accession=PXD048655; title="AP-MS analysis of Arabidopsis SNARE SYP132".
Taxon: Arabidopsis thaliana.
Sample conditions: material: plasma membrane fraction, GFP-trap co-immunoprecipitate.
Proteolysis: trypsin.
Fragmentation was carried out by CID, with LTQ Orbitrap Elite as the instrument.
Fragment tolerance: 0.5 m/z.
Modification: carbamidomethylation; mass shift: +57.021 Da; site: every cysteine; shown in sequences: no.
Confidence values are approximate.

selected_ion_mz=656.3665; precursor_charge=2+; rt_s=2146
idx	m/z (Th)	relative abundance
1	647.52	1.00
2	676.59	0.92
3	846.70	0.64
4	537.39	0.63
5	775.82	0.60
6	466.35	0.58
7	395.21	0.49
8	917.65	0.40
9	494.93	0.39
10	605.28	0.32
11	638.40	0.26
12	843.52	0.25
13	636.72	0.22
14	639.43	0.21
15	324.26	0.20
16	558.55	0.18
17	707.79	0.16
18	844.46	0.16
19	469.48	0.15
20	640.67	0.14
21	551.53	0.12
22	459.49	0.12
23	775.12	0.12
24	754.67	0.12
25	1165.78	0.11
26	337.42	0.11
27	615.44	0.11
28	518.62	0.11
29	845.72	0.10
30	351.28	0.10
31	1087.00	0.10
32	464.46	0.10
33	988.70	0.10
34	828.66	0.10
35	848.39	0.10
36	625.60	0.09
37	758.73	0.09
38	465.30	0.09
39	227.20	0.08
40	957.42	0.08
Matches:
- (-17.03)-QVIAAAVASNKEK: 99%
PTMs: cyclisation to pyroglutamate on the N-terminus
Formula: C57H98N16O19
Precursor mass error: -0.7 ppm
Bond coverage: 9 of 12
Protein: OVARIAN TUMOR DOMAIN-containing deubiquitinating enzyme 2 (OTU2, Q9LPT6)
Species: Arabidopsis thaliana
What each peak is:
324.26 b3
395.21 b4
459.49 y9 2+
466.35 b5
494.93 y10 2+
518.62 y4
537.39 b6
551.53 y11 2+
605.28 y5
636.72 b7
647.52 precursor-H2O 2+
676.59 y6
707.79 b8
775.82 y7
828.66 y8-H2O
846.70 y8
917.65 y9
988.70 y10
1165.78 b12